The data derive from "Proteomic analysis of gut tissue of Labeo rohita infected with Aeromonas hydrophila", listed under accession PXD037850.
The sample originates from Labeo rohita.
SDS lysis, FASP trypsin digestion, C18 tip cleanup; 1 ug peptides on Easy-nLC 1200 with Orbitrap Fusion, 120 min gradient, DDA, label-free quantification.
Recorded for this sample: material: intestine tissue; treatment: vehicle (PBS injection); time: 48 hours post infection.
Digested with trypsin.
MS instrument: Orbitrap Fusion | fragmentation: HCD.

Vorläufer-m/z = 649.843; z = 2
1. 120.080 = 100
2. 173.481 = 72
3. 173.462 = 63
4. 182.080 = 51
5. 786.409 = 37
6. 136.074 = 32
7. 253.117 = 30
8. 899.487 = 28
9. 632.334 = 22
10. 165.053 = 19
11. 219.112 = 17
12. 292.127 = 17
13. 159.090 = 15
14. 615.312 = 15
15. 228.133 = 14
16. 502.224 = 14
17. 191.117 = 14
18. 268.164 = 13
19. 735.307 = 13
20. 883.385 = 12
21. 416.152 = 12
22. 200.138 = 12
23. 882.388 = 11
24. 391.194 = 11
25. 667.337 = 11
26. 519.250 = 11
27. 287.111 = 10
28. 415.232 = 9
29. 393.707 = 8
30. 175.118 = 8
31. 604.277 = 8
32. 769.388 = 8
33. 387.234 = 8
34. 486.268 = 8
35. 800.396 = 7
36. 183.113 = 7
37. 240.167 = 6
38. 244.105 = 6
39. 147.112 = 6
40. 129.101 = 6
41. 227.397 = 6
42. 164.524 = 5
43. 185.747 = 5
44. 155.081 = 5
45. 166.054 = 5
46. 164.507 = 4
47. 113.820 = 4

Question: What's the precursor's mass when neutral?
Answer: A neutral mass of 1297.671 Da follows from (m/z − 1.00728) × 2.

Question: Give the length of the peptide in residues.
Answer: Length: 11 residues.

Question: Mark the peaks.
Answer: 120.080 is Imm-F, 136.074 is Imm-Y, 155.081 is int. PG, 182.080 is y1, 191.117 is int. FA-CO, 200.138 is a2, 219.112 is int. FA, 228.133 is b2, 253.117 is y2, 268.164 is int. LPG, 292.127 is int. YQ, 391.194 is b3, 415.232 is int. PGLF, 486.268 is int. PGLFA, 502.224 is b4-NH3, 519.250 is b4, 615.312 is b5-NH3, 632.334 is b5, 667.337 is y6, 769.388 is b7-NH3, 786.409 is b7, 899.487 is b8

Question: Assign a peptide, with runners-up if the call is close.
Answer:
1) QVYQLPGLFAY: 99%

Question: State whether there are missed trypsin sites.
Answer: No site was missed.